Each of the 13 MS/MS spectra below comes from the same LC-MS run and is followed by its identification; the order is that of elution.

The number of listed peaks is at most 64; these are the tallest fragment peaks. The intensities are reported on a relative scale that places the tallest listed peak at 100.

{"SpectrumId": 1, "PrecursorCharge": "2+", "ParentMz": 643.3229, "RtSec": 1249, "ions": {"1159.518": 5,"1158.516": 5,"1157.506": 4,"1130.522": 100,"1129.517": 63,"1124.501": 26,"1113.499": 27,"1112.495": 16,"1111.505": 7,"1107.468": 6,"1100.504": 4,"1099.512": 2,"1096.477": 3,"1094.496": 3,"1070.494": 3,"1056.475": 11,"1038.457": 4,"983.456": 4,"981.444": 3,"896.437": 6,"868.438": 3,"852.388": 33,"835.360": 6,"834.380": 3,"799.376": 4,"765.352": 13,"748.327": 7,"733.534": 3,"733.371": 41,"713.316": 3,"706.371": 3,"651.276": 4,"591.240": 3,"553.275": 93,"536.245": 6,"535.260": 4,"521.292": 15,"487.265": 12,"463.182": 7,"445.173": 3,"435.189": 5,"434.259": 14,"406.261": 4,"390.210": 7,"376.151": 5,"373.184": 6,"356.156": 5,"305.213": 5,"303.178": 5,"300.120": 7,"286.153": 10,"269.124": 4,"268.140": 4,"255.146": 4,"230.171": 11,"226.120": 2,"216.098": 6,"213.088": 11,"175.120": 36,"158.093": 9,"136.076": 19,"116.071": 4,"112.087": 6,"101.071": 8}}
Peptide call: (tmtpro)-ESPDYSQR 0.99
Annotation:
mz,ion
101.071,immonium Q
112.087,immonium R-NH3
136.076,immonium Y
158.093,y1-NH3
175.120,y1
213.088,PD internal
216.098,SQ internal
286.153,y2-NH3
300.120,SPD internal
303.178,y2
305.213,whole tag
373.184,y3-NH3
376.151,PDY internal
390.210,y3
406.261,a1
434.259,b1
463.182,SPDY internal
521.292,b2
535.260,y4-H2O
536.245,y4-NH3
553.275,y4
591.240,PDYSQ internal
651.276,y5-NH3
733.371,b4
748.327,y6-NH3
765.352,y6
834.380,y7-H2O
835.360,y7-NH3
852.388,y7
868.438,a5
896.437,b5
983.456,b6
1094.496,b7-NH3

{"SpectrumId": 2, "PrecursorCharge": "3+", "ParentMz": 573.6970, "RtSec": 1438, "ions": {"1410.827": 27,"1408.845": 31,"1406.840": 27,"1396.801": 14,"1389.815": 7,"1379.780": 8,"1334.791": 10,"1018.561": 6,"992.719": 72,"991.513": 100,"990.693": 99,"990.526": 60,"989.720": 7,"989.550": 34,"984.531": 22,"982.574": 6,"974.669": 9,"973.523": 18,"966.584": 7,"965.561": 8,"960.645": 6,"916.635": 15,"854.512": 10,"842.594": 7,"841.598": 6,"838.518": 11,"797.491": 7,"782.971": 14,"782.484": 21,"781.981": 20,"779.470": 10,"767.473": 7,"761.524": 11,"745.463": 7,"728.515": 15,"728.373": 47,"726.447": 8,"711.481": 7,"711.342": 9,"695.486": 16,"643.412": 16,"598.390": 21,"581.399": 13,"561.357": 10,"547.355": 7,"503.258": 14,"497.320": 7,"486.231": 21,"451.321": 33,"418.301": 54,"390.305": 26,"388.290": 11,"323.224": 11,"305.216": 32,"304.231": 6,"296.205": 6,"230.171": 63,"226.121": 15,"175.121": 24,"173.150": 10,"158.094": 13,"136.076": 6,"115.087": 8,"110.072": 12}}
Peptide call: (tmtpro)-K(tmtpro)QGAQFK(tmtpro) 0.90
Annotation:
mz,ion
305.216,whole tag
451.321,y1
497.320,b4++
561.357,b5++
598.390,y2
726.447,y3
797.491,y4
854.512,y5
965.561,y6-NH3
982.574,y6

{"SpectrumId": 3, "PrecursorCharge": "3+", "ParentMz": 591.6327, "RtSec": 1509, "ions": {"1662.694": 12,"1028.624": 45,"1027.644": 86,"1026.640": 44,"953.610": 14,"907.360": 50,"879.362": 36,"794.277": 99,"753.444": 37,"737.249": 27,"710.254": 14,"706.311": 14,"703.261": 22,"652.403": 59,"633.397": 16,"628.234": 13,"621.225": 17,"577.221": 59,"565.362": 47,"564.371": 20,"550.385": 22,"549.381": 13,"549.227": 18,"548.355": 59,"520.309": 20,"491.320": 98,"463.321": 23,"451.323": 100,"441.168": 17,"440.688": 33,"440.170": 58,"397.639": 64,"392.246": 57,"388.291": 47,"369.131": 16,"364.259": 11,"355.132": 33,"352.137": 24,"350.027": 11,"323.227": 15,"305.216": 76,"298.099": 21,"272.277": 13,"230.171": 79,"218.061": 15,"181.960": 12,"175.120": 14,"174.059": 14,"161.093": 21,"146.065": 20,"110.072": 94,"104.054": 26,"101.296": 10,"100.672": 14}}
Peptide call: (ac)-MEHHC(cam)GLITSNK(tmtpro) 0.99
Annotation:
mz,ion
104.054,immonium M
110.072,immonium H
146.065,a1
174.059,b1
305.216,whole tag
369.131,b5++
397.639,b6++
451.323,y1
549.227,a4
565.362,y2
577.221,b4
652.403,y3
737.249,b5
753.444,y4
794.277,b6
879.362,a7
907.360,b7

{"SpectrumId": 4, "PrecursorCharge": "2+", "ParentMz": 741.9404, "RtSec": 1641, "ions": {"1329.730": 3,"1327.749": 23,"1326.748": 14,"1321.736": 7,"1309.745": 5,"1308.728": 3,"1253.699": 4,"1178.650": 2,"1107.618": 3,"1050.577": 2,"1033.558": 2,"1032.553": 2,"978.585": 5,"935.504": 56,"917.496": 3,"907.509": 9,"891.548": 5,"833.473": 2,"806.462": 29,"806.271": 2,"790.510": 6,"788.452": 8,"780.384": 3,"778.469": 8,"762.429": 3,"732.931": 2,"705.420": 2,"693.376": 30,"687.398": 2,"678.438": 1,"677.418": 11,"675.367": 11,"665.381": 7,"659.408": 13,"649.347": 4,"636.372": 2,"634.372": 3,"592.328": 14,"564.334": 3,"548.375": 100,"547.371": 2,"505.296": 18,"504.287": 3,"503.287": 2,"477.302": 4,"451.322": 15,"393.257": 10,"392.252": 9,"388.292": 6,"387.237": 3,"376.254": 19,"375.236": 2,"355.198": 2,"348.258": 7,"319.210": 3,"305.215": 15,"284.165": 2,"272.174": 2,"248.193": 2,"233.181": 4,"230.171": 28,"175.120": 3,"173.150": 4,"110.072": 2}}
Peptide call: (tmtpro)-AESTLEPK(tmtpro) 0.99
Annotation:
mz,ion
305.215,whole tag
348.258,a1
376.254,b1
451.322,y1
477.302,a2
505.296,b2
548.375,y2
564.334,a3
592.328,b3
659.408,y3-H2O
665.381,a4
675.367,b4-H2O
677.418,y3
693.376,b4
732.931,parent-H2O++
778.469,a5
788.452,b5-H2O
806.462,b5
891.548,y5
907.509,a6
917.496,b6-H2O
935.504,b6
978.585,y6
1032.553,b7
1033.558,b7 isotope
1107.618,y7

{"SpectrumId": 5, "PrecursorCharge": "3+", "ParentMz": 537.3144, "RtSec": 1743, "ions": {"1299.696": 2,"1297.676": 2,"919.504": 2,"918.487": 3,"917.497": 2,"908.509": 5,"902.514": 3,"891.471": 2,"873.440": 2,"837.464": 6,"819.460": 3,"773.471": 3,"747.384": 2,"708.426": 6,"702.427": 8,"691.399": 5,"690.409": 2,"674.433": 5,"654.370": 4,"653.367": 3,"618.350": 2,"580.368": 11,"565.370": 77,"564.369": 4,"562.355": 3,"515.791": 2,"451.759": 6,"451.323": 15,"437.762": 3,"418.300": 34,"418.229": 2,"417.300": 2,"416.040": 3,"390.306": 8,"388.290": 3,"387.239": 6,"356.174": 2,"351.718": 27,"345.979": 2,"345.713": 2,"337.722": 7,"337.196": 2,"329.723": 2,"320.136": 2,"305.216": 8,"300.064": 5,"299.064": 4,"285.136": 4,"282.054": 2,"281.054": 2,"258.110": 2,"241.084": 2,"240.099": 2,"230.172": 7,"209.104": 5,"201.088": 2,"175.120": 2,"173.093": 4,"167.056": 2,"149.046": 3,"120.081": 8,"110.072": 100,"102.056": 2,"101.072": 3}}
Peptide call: (tmtpro)-LFHAEQEK(tmtpro) 0.99
Annotation:
mz,ion
101.072,immonium Q
102.056,immonium E
110.072,immonium H
120.081,immonium F
173.093,AE-CO internal
201.088,AE internal
209.104,HA internal
240.099,EQ-H2O internal
258.110,EQ internal
285.136,FH internal
305.216,whole tag
345.713,y3-H2O++
351.718,b3++
356.174,FHA internal
387.239,b4++
390.306,a1
418.300,b1
451.323,y1
451.759,b5++
515.791,b6++
562.355,y2-H2O
565.370,b2
580.368,y2
674.433,a3
690.409,y3-H2O
691.399,y3-NH3
702.427,b3
708.426,y3
773.471,b4
819.460,y4-H2O
837.464,y4
891.471,y5-NH3
902.514,b5
908.509,y5

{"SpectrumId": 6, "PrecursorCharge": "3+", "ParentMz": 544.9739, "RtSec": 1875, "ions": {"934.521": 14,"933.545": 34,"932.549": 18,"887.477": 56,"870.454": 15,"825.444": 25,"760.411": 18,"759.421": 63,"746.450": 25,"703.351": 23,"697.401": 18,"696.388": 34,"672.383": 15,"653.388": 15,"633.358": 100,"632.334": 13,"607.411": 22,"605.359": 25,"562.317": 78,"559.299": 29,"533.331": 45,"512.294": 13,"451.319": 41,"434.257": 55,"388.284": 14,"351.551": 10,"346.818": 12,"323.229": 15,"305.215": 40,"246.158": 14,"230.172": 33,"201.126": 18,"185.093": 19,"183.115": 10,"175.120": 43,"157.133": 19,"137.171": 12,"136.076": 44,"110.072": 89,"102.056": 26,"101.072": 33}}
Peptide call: (tmtpro)-EQALQSLQQQR 0.99
Annotation:
mz,ion
101.072,immonium Q
102.056,immonium E
175.120,y1
183.115,SL-H2O internal
201.126,SL internal
305.215,whole tag
434.257,b1
559.299,y4
562.317,b2
605.359,a3
633.358,b3
672.383,y5
746.450,b4
759.421,y6
870.454,y7-NH3
887.477,y7

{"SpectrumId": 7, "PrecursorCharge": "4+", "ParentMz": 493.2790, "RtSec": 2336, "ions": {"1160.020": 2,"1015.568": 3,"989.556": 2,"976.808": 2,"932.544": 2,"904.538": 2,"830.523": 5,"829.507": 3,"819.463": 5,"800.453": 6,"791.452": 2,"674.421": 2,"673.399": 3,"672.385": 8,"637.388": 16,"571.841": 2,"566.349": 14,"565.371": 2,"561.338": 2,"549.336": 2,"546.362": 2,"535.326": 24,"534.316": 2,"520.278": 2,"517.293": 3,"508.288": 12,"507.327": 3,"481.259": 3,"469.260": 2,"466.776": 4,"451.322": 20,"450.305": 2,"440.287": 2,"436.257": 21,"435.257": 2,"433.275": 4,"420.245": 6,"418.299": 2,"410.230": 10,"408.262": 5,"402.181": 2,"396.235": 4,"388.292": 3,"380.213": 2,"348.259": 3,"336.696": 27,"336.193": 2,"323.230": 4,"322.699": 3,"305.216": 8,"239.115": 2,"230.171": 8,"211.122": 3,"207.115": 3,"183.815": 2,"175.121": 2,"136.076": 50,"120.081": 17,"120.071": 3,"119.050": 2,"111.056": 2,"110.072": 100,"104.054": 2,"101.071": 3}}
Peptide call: (tmtpro)-MVHFLTHYADK(tmtpro) 0.99
Annotation:
mz,ion
104.054,immonium M
110.072,immonium H
120.081,immonium F
136.076,immonium Y
211.122,TH-CO internal
239.115,TH internal
305.216,whole tag
336.696,b3++
402.181,THY internal
408.262,a1
410.230,b4++
436.257,b1
451.322,y1
466.776,b5++
469.260,y5++
507.327,a2
508.288,b6-H2O++
517.293,b6++
535.326,b2
566.349,y2
637.388,y3
672.385,b3
800.453,y4
819.463,b4
904.538,a5
932.544,b5
1015.568,b6-H2O

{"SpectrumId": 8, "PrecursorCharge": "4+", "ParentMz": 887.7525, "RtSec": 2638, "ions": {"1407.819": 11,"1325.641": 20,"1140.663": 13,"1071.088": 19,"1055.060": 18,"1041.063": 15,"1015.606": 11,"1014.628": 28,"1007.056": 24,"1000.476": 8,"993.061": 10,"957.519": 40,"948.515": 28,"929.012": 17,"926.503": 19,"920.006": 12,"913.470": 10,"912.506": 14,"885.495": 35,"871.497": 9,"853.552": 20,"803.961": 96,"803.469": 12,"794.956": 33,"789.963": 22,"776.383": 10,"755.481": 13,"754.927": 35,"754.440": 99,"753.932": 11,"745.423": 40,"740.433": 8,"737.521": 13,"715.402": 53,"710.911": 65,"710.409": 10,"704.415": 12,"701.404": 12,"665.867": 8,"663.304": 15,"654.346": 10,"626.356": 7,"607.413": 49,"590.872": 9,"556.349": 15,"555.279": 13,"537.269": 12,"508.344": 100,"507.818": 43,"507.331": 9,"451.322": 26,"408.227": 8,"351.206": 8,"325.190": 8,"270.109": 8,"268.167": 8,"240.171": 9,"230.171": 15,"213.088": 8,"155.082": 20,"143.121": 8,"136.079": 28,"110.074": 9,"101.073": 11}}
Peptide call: (tmtpro)-K(tmtpro)YGGPPPDSVYSGVQPGIGTEVFVGK(tmtpro) 0.99
Annotation:
mz,ion
136.079,immonium Y
155.082,GP internal
213.088,PD internal
268.167,PGI internal
325.190,VQP internal
451.322,y1
507.818,b4++
508.344,y2
555.279,PGIGTE internal
556.349,b5++
607.413,y3
704.415,y11++
710.911,b8++
737.521,b1
745.423,b9-H2O++
794.956,b10-H2O++
803.961,b10++
853.552,y5
885.495,b11++
920.006,b12-H2O++
929.012,b12++
948.515,b13-H2O++
957.519,b13++
1007.056,b14++
1014.628,b4
1071.088,b15++
1140.663,y8
1407.819,y11

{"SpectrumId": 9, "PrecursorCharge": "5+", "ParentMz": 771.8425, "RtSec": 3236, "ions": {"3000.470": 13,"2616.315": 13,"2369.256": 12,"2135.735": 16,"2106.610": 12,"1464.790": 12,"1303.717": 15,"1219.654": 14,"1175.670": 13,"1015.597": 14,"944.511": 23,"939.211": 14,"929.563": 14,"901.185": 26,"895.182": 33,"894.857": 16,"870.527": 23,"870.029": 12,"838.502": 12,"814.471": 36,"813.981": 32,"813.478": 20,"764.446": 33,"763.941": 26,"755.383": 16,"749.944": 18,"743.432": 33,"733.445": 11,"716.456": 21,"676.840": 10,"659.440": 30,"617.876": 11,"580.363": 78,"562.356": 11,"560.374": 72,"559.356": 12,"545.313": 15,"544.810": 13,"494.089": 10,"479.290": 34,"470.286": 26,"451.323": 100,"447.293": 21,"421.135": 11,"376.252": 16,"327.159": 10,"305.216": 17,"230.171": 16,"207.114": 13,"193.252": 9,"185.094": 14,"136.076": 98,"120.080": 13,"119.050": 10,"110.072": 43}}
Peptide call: (tmtpro)-AALVGGTTMIIGHVLPDK(tmtpro)ETSLVEAYEK(tmtpro) 0.90
Annotation:
mz,ion
110.072,immonium H
136.076,immonium Y
305.216,whole tag
376.252,b1
447.293,b2
451.323,y1
560.374,b3
562.356,y2-H2O
580.363,y2
659.440,b4
716.456,b5
743.432,y3
763.941,b13++
764.446,b13++ isotope
813.478,b14++
813.981,b14++ isotope
814.471,y4
870.029,b15++
870.527,b15++ isotope

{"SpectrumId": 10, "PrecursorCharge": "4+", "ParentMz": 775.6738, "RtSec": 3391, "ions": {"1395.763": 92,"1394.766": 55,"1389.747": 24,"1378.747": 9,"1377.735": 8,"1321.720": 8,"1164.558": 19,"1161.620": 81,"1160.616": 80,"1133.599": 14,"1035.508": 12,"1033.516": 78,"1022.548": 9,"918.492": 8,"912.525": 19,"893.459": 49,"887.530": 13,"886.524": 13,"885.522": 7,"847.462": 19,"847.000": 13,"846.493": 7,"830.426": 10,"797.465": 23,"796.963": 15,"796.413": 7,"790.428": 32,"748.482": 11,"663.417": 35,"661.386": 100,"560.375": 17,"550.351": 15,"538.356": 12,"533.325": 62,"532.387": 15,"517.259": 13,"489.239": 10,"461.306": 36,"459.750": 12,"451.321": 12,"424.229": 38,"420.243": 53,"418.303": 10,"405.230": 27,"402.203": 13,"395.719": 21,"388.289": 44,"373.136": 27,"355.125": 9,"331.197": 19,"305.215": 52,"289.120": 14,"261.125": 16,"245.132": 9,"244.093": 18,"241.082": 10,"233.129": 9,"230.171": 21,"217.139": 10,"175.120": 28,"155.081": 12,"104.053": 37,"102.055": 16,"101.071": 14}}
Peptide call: (tmtpro)-DIQEGADMLMVK(tmtpro)PGLPYLDMVR 0.99
Annotation:
mz,ion
101.071,immonium Q
102.055,immonium E
104.053,immonium M
175.120,y1
244.093,GAD internal
305.215,whole tag
373.136,EGAD internal
405.230,y3
420.243,b1
489.239,PYLD internal
533.325,b2
661.386,b3
663.417,MVK(tmtpro) internal
790.428,b4
796.413,y6
796.963,y11++
797.465,y11++ isotope
830.426,b5-NH3
846.493,y12++
847.000,y12++ isotope
893.459,y7
918.492,b6
1033.516,b7
1160.616,y10
1161.620,y10 isotope
1164.558,b8

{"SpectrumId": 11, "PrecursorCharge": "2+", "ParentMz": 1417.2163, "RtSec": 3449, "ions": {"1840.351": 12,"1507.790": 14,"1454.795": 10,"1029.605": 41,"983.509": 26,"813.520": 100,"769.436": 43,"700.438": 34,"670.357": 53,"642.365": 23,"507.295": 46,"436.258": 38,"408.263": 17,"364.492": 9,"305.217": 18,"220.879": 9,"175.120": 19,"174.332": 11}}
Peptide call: (tmtpro)-MAYVVDLDDEYADTDIPTTLIR 0.90
Annotation:
mz,ion
175.120,y1
305.217,whole tag
408.263,a1
436.258,b1
507.295,b2
642.365,a3
670.357,b3
700.438,y6
769.436,b4
813.520,y7
983.509,b6
1029.605,y9
1507.790,y13

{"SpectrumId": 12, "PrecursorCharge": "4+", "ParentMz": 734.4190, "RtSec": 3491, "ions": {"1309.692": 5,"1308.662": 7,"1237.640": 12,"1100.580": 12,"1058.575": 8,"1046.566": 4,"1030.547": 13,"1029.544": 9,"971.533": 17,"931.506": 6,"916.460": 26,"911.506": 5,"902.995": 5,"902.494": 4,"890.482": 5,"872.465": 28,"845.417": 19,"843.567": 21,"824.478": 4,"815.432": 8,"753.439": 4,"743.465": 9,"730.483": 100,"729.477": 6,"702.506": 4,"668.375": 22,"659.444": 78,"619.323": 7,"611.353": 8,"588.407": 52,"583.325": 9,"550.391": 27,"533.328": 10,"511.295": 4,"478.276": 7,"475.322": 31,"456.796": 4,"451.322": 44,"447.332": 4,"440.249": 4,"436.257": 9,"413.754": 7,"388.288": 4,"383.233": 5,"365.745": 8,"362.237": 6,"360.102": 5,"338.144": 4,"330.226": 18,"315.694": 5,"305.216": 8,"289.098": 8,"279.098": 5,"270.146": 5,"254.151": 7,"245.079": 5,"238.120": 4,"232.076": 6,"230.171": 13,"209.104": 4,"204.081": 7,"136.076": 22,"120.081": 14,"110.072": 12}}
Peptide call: (tmtpro)-GLIAAIC(cam)AGPTALLAHEVGFGC(cam)K(tmtpro) 0.90
Annotation:
mz,ion
110.072,immonium H
120.081,immonium F
204.081,C(cam)A-CO internal
209.104,AH internal
232.076,C(cam)A internal
270.146,PTA internal
289.098,C(cam)AG internal
305.216,whole tag
362.237,b1
383.233,PTAL internal
447.332,a2
451.322,y1
475.322,b2
588.407,b3
611.353,y2
619.323,y8++
659.444,b4
668.375,y3
730.483,b5
843.567,b6
872.465,y5
902.494,y14++
902.995,y14++ isotope
971.533,y6
1100.580,y7
1237.640,y8
Likely also present: (tmtpro)-DLPITEAVFSALVTGHAR, charge 3, m/z 734.41; its peaks: b2 533.328, b4 743.465, y7 753.439, y8 824.478, y9 911.506, y10 1058.575

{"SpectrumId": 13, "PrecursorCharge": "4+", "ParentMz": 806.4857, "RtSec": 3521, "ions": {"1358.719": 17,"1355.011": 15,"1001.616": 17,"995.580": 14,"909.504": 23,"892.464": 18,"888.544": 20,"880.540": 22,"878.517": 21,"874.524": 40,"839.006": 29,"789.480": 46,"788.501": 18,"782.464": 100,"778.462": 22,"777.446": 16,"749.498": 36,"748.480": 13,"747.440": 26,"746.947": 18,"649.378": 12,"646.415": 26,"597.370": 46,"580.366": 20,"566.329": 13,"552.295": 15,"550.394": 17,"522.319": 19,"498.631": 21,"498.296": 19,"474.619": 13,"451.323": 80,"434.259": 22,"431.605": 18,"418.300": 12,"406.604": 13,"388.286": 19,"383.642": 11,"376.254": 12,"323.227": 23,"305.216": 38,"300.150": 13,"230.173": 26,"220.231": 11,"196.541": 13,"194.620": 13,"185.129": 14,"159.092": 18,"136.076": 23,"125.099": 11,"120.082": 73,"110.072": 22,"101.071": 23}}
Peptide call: (tmtpro)-EMPVK(tmtpro)VEAAIALQVLISNQEK(tmtpro) 0.90
Annotation:
mz,ion
101.071,immonium Q
305.216,whole tag
434.259,b1
451.323,y1
580.366,y2
597.370,b5++
746.947,b8++
782.464,b9++
839.006,b10++
874.524,b11++
909.504,y5

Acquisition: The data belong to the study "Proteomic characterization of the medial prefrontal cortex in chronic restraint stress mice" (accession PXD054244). The sample comes from Mus musculus. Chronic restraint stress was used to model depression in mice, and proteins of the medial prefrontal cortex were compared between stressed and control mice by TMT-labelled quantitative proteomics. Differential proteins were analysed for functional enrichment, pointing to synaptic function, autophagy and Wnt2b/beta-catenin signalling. Conditions of this sample: material: medial prefrontal cortex. Digested with trypsin. Spectra from Orbitrap Fusion Lumos.